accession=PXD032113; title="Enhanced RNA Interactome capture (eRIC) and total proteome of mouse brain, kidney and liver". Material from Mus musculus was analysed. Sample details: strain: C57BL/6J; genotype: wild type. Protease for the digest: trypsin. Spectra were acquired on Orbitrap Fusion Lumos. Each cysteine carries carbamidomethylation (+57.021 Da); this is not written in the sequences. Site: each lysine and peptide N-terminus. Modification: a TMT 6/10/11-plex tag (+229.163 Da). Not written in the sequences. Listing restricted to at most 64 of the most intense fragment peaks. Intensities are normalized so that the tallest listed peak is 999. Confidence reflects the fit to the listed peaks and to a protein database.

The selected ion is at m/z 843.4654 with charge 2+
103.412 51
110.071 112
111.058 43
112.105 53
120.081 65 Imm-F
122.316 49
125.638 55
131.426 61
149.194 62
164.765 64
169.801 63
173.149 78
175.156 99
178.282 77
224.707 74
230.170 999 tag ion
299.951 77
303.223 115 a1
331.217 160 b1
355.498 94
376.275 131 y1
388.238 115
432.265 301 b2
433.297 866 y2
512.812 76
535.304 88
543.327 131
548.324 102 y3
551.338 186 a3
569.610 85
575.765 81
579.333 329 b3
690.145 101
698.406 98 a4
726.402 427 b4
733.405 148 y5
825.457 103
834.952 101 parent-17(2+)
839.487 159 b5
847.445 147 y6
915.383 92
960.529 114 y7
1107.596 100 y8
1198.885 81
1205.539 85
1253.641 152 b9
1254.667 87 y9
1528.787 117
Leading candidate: TTFFLNANDGK [0.99]
PTMs: only the fixed ones
Elemental formula: C71[13C]8H122N16[15N]2O22
Intensity explained: 68%
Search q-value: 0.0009
From protein: Neurobeachin (Nbea, Q9EPN1)
Measured neutral mass: 1684.916 Da